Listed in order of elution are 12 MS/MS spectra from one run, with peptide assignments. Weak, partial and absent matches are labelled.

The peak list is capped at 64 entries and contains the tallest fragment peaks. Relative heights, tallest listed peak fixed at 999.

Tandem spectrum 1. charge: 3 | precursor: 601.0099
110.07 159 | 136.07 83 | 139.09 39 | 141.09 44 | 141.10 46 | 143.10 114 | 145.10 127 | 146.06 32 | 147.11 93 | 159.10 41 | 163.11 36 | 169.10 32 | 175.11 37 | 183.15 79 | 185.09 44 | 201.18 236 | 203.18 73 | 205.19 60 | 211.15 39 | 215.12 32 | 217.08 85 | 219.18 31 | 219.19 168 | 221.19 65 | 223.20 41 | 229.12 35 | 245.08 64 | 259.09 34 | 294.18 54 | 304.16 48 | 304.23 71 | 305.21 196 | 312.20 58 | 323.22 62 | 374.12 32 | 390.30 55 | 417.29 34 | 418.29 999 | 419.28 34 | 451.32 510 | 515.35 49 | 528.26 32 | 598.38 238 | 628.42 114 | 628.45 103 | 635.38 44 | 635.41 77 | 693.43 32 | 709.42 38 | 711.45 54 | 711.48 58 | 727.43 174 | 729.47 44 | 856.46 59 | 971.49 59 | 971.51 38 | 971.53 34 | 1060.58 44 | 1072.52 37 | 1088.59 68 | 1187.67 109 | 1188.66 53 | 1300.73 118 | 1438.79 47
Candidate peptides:
1. [iTRAQ8plex]-LPLTTN[Deamidated]EEFK[iTRAQ8plex]: 0.98
Molecular formula: C68[13C]14H133N17[15N]2O25
Mass error: -2.9 ppm
Share of listed intensity explained: 48%
Cleavages seen: 9 of 9
Peak annotations:
b1	418.29
y1	451.32
y2	598.38
tag ion	305.21
y3	727.43
b3	628.42
TN[Deamidated] internal	217.08
y4	856.46
y5	971.49
b4-H2O	711.48
a1	390.30
b2	515.35
b4	729.47
y3-H2O	709.42
y6	1072.52
N[Deamidated]EE internal	374.12
y6-NH3++	528.26

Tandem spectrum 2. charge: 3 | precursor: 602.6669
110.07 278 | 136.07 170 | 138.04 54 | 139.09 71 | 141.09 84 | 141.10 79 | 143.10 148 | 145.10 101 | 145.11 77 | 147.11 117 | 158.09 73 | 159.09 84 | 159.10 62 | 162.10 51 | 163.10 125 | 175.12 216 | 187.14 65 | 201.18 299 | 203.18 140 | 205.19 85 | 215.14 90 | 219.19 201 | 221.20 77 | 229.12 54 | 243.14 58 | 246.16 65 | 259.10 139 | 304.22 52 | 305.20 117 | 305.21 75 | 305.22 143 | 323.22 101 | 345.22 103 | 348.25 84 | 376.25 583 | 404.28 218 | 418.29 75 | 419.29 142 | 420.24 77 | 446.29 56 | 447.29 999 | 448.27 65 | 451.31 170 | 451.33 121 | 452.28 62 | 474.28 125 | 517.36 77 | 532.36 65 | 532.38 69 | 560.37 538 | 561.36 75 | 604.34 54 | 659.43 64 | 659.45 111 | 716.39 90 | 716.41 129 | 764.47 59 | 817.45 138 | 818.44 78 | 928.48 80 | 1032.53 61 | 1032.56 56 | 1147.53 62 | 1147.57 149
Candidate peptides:
1. [iTRAQ8plex]-AAIVN[Deamidated]SQTLEEVAR: 0.95
Molecular formula: C70[13C]7H132N21[15N]O27
Mass error: -2.7 ppm
Share of listed intensity explained: 44%
Cleavages seen: 10 of 13
Peak annotations:
b2	447.29
b1	376.25
b3	560.37
y1	175.12
y10	1147.57
a2	419.29
y7	817.45
y3	345.22
TL internal	215.14
y6	716.39
a1	348.25
y8-NH3	928.48
y1-NH3	158.09
a3	532.38
TL-CO internal	187.14
y2	246.16
b4	659.43
y9	1032.53
y4-NH3++	229.12

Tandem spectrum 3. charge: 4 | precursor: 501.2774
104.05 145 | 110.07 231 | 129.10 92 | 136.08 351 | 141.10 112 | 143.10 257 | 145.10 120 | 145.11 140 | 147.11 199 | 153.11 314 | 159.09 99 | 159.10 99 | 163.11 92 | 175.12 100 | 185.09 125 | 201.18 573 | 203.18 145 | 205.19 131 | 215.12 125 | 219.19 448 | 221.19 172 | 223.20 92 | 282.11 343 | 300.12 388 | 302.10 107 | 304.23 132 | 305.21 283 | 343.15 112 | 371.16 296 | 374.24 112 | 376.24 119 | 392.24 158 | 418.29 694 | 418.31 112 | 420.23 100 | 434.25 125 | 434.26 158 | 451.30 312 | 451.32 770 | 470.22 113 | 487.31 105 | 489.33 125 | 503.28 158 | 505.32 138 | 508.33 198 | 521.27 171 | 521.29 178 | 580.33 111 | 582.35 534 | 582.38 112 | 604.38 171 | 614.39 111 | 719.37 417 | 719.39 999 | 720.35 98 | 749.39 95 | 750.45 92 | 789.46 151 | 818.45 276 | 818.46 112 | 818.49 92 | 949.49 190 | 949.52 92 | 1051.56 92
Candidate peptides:
1. [iTRAQ8plex]-IADDVMPSDAVMK[iTRAQ8plex] as its M+2 isotope: 0.99
Molecular formula: C72[13C]14H146N20[15N]2O27S2
Share of listed intensity explained: 33%
Cleavages seen: 8 of 12
Peak annotations:
b4	719.39
y1	451.32
b1	418.29
y2	582.35
PSD internal	300.12
b6	949.49
imm. M	104.05
y5++	434.25
b2	489.33
PSDAV internal	470.22
b5	818.46
ADD internal	302.10
y7	1051.56

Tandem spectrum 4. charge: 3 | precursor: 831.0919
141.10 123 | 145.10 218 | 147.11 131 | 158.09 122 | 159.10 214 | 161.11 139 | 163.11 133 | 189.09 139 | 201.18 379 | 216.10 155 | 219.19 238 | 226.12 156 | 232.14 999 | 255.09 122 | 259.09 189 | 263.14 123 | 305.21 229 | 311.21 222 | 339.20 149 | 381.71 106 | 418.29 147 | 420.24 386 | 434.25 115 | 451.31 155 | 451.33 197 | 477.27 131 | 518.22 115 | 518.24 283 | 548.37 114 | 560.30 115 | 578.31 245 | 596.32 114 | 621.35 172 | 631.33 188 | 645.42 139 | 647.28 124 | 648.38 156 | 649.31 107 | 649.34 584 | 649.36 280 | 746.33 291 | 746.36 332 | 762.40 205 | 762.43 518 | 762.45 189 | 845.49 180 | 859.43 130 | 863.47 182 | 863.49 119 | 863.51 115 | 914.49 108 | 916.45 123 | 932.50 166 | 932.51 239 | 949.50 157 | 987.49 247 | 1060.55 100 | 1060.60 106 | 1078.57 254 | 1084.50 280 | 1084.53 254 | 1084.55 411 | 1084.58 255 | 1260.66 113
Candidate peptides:
1. [iTRAQ8plex]-DGTALTSQLSEPAGIVEGNN[Deamidated]GR: 0.98
Molecular formula: C96[13C]7H171N30[15N]O40
Mass error: +1.4 ppm
Share of listed intensity explained: 41%
Cleavages seen: 14 of 21
Source protein: Thioredoxin domain-containing protein (Ahy_B06g080930, A0A444YJL5)
Taxon: Arachis hypogaea
Peak annotations:
y2	232.14
b4	649.34
b5	762.43
b1	420.24
y7	746.33
b8	1078.57
y11	1084.53
y10	987.49
b3	578.31
b4-H2O	631.33
b6	863.47
b7-H2O	932.50
PAGI internal	339.20
b2	477.27
y8	859.43
y6	647.28
y9	916.45
y1-NH3	158.09
b3-H2O	560.30
b10-H2O	1260.66
b8-H2O	1060.55

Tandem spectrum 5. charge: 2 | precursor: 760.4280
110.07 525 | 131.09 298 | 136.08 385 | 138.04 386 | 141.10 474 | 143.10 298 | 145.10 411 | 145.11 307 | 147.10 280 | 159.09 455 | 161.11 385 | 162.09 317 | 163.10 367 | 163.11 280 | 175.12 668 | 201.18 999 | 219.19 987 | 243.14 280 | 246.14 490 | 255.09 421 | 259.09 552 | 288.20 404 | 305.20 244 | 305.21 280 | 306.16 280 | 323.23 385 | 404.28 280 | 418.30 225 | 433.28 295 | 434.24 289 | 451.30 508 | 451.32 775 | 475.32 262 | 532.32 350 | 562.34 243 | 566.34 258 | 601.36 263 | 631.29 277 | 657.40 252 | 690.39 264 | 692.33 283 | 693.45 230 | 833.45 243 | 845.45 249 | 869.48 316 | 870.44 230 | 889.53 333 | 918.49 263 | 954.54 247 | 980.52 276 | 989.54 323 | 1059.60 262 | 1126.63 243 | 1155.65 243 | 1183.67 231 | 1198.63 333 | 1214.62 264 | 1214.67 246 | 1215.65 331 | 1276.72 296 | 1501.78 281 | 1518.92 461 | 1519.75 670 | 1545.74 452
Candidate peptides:
1. [iTRAQ8plex]-QQLEDALELR as its M+1 isotope: 0.70
2. something else: 0.30
Peak annotations:
y1	175.12
y2	288.20
b6	989.54
b8-NH3	1214.62
y5	601.36
b5	918.49
y7	845.45

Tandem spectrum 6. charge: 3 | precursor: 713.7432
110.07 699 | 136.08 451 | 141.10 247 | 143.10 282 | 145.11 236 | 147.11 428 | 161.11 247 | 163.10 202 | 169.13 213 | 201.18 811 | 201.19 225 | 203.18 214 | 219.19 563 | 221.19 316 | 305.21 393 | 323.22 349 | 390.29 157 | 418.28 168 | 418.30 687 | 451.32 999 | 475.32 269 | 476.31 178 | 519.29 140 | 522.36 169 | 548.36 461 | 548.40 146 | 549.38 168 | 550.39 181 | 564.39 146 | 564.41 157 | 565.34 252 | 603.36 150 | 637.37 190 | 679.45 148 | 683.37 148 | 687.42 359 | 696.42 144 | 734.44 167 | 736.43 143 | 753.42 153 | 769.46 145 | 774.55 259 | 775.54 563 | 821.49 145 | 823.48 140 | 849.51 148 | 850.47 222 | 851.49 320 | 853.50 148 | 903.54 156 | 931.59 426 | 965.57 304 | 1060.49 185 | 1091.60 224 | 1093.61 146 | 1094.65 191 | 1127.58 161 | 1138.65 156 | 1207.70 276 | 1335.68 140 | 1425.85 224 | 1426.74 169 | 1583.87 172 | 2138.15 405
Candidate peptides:
1. [iTRAQ8plex]-IGFFNN[Deamidated]ETHPLLK[iTRAQ8plex]: 0.35
2. [iTRAQ8plex]-IGFFN[Deamidated]NETHPLLK[iTRAQ8plex]: 0.30
3. [iTRAQ8plex]-IGFFNNETHPLLK[iTRAQ8plex] as its M+1 isotope: 0.20
A deamidated peptide is hard to tell from a heavier isotope of the unmodified one.
Source protein: Uncharacterized protein (Ahy_A01g001768, A0A445EPD7)
Taxon: Arachis hypogaea
Peak annotations (first sequence):
y1	451.32
imm. H	110.07
b1	418.30
b2	475.32
y4	774.55
b7	1127.58
a1	390.29
y2	564.41
b4	769.46

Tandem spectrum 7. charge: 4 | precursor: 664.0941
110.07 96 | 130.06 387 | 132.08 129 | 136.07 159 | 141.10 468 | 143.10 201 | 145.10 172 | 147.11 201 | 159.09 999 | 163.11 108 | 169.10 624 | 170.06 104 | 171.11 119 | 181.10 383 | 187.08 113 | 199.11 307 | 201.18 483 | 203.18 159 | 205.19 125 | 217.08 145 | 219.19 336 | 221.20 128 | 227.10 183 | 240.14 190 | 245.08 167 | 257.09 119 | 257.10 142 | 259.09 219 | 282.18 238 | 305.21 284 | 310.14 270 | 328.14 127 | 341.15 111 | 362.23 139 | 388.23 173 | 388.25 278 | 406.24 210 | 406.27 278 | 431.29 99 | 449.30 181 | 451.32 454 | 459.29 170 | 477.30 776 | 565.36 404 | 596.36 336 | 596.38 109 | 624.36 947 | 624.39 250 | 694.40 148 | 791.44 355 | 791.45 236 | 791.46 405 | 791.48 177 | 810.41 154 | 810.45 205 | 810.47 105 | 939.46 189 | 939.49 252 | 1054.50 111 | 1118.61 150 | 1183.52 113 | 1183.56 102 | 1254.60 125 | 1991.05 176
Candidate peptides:
1. [iTRAQ8plex]-TAFWEN[Deamidated]EAPALPTQ[Deamidated]PENK[iTRAQ8plex]: 0.80
2. [iTRAQ8plex]-TAFWEN[Deamidated]EAPALPTQPENK[iTRAQ8plex] as its M+1 isotope: 0.20
A deamidated peptide is hard to tell from a heavier isotope of the unmodified one.
Source protein: HMA domain-containing protein (Ahy_A02g008414, A0A445EEB0)
Taxon: Arachis hypogaea
Peak annotations (first sequence):
imm. W	159.09
b3	624.36
b2	477.30
y1	451.32
y4	791.46
y2	565.36
y12-H2O++	791.44
b1	406.27
b5	939.49
PAL internal	282.18
b4	810.45
APA internal	240.14
a2	449.30
b2-H2O	459.29
y7	1118.61
y3	694.40
b8	1254.60
b6	1054.50
PEN internal	341.15
a3	596.38
b7	1183.56

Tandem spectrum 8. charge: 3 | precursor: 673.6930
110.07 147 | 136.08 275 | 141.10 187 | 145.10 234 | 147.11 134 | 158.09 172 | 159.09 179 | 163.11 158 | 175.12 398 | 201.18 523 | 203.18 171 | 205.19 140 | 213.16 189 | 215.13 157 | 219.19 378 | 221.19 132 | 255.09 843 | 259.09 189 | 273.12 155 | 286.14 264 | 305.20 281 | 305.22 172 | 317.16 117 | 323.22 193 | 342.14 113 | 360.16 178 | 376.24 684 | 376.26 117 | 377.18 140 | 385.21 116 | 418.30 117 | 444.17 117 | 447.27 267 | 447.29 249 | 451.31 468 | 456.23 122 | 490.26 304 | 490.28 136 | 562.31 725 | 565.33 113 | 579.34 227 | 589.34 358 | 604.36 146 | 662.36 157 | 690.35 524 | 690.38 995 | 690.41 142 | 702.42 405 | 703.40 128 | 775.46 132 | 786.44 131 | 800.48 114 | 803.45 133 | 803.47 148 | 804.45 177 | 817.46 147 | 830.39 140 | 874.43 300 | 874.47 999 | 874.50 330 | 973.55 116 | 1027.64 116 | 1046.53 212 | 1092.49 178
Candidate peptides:
1. [iTRAQ8plex]-AADQLAN[Deamidated]GVGDIVISDR: 0.95
Molecular formula: C78[13C]7H143N24[15N]O31
Mass error: -0.8 ppm
Share of listed intensity explained: 44%
Cleavages seen: 14 of 16
Source protein: ABC transporter domain-containing protein (Ahy_A08g039361, A0A445BWK1)
Taxon: Arachis hypogaea
Peak annotations:
y8	874.47
b4	690.38
b3	562.31
b1	376.24
y6	702.42
y1	175.12
y5	589.34
b6	874.50
y4	490.26
b2	447.29
b8	1046.53
IV internal	213.16
y3-NH3	360.16
y1-NH3	158.09
y2-NH3	273.12
y7	817.46
y3	377.18
b5	803.45
a5	775.46
b5-NH3	786.44
y9	973.55

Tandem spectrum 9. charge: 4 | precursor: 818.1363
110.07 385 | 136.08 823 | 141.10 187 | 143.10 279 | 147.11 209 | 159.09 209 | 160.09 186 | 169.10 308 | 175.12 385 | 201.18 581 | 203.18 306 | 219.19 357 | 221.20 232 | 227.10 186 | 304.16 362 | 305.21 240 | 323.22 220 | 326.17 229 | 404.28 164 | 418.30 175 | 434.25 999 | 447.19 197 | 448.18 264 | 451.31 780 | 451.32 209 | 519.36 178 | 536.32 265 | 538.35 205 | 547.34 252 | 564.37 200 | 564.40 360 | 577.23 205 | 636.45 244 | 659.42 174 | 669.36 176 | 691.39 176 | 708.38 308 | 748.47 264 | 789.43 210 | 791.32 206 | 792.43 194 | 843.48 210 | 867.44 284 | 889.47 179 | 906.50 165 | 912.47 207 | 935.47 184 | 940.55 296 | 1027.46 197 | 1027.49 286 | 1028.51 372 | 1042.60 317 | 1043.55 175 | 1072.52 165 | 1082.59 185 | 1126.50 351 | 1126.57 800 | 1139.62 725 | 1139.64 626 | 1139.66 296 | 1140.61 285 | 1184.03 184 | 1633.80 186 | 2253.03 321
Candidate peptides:
1. [iTRAQ8plex]-EINQNN[Deamidated]GDEEESVDDHPPFAYYLIR: 0.60
2. [iTRAQ8plex]-EINQNNGDEEESVDDHPPFAYYLIR as its M+1 isotope: 0.15
3. [iTRAQ8plex]-EINQN[Deamidated]NGDEEESVDDHPPFAYYLIR: 0.05
4. something else: 0.20
A deamidated peptide is hard to tell from a heavier isotope of the unmodified one.
Peak annotations (first sequence):
b1	434.25
imm. Y	136.08
y9	1139.62
imm. H	110.07
y1	175.12
y19++	1126.50
b2	547.34
b4	789.43
y20++	1184.03

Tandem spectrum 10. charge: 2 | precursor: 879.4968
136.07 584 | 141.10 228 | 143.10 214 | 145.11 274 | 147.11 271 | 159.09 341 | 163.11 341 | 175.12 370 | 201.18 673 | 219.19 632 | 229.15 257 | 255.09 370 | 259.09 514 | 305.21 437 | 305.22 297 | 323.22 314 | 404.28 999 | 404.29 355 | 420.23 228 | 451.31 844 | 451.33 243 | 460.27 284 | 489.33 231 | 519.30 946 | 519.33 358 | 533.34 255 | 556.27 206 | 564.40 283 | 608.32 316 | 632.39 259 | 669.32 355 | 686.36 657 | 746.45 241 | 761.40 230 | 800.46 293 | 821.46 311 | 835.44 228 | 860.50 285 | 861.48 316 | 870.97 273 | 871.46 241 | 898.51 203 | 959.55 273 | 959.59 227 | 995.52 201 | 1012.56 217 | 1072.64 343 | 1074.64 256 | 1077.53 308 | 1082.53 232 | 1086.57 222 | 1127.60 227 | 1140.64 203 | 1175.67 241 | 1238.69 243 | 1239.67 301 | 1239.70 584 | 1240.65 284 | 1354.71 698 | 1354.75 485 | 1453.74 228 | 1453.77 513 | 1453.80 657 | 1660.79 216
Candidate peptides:
1. [iTRAQ8plex]-VDLNNVLPEWVR: 0.99
Molecular formula: C73[13C]7H128N21[15N]O22
Mass error: +0.7 ppm
Share of listed intensity explained: 28%
Cleavages seen: 9 of 11
Source protein: Legume lectin domain-containing protein (Ahy_A07g036498, A0A445CGD5)
Taxon: Arachis hypogaea
Termini: one end was not made by the enzyme
Peak annotations:
b1	404.28
b2	519.30
y11	1354.71
y5	686.36
y1	175.12
b7	1072.64
imm. W	159.09
y10	1239.67
y3	460.27
p-NH3++	870.97
b6	959.55
b3	632.39
y8	1012.56
y7	898.51
y8-NH3	995.52

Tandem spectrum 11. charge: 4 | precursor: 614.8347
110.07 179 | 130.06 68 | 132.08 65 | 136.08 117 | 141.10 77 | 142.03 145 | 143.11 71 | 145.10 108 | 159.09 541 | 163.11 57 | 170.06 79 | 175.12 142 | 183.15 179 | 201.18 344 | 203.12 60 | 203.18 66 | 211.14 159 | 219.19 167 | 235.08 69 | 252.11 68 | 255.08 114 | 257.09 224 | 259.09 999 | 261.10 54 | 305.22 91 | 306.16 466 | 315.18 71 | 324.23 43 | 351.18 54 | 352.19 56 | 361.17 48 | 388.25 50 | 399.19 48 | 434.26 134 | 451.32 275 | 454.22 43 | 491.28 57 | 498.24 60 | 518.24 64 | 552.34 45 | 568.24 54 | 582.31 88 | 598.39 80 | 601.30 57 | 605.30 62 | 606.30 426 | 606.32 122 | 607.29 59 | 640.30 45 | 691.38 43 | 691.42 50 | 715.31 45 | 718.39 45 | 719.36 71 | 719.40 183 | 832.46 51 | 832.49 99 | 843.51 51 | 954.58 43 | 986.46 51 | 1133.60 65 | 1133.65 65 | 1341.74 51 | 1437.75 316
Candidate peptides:
1. [iTRAQ8plex]-EGN[Deamidated]LIWPLLLDNVRPDMR: 0.80
2. something else: 0.20
Peak annotations:
imm. W	159.09
y2	306.16
b3	606.30
y1	175.12
b1	434.26
y10-NH3++	606.32
y4	518.24
b2	491.28
y11	1341.74
b5	832.46
PLLLD internal	552.34
PLL internal	324.23

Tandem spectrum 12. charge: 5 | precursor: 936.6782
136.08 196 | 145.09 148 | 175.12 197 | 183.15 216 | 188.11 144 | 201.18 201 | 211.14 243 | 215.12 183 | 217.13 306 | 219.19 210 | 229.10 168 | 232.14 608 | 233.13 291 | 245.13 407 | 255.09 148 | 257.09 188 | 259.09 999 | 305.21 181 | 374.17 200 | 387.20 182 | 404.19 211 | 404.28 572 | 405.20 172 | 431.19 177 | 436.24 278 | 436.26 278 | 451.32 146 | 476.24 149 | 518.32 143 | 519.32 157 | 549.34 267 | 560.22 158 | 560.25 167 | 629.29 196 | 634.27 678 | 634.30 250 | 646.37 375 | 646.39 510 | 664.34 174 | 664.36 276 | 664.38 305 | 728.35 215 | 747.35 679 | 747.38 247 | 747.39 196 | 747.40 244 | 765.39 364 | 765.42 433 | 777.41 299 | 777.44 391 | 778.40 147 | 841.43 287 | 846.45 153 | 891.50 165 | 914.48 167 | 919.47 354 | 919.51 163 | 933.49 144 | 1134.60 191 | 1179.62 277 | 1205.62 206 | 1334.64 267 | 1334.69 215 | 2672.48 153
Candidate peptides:
1. [iTRAQ8plex]-MLDTPGPYLLDVIVPHQEHVLPMIPSNGSFNDVITEGDGR as its M+2 isotope: 0.45
2. [iTRAQ8plex]-MLDTPGPYLLDVIVPHQEHVLPMIPSN[Deamidated]GSFNDVITEGDGR as its M+1 isotope: 0.35
3. [iTRAQ8plex]-MLDTPGPYLLDVIVPHQEHVLPMIPSNGSFN[Deamidated]DVITEGDGR as its M+1 isotope: 0.10
4. something else: 0.10
A deamidated peptide is hard to tell from a heavier isotope of the unmodified one.
Source protein: Acetolactate synthase (Ahy_A08g041222, A0A445C208)
Taxon: Arachis hypogaea
Peak annotations (first sequence):
y7	747.35
y6	634.27
y2	232.14
b4	765.42
b6	919.47
b1	436.26
b8	1179.62
b3	664.36
b2	549.34
b4-H2O	747.40
PHQEHV internal	728.35
y4	404.19
y1	175.12
imm. Y	136.08
b21+++	891.50
b21	2672.48

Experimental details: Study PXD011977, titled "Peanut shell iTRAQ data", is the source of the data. The sample is from Arachis hypogaea. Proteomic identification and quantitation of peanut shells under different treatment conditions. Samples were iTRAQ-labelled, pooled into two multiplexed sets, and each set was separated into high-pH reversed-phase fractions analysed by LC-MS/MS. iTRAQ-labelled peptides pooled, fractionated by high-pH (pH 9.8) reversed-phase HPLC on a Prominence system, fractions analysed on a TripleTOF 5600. The sample: run type: fraction series; material: shell; extract: high-pH reversed-phase peptide fraction; itraq channels: mixed treatment conditions. The protein sample was treated with trypsin for digestion. Analysis was carried out on TripleTOF 5600.